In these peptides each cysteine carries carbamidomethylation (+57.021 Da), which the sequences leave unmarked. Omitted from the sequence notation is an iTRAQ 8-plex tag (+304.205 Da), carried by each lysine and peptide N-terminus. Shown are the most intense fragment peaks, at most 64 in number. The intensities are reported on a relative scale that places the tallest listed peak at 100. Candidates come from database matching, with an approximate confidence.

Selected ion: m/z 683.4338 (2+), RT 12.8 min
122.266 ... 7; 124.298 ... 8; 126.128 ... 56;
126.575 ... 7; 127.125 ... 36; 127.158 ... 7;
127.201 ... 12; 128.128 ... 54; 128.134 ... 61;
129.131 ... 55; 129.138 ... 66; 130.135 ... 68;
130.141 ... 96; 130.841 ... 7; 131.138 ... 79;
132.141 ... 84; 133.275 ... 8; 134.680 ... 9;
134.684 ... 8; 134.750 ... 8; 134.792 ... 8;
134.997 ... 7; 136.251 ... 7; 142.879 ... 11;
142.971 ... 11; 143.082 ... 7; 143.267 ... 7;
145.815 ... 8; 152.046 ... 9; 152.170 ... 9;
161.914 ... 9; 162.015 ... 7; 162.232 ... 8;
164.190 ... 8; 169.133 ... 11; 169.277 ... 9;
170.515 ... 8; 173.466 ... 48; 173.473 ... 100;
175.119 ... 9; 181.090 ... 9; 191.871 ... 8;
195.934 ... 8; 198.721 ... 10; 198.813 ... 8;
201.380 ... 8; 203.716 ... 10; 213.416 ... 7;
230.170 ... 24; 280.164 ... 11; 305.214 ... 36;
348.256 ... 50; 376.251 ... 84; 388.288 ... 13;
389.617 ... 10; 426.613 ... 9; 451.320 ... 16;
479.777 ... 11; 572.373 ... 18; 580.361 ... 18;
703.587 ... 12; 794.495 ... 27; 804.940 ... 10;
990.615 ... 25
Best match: APVTIEK, secure
Mods: only the fixed ones
Formula: C48[13C]14H108N14[15N]2O17
Calculated mass: 1364.8489 Da
Precursor error: +3.1 ppm
Bonds covered: 4 of 6
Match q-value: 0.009
Taxon: Saccharomyces cerevisiae
Precursor neutral mass: 1364.853 Da
Peak identities: y1 451.32 | y2 580.36 | y4 794.50 | y6 990.62 | b1 376.25 | b3 572.37 | a1 348.26 | whole tag 305.21

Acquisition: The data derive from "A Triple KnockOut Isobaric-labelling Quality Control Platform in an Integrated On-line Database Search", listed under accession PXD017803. Material from Saccharomyces cerevisiae was analysed. Digested with trypsin. Fragmented using HCD.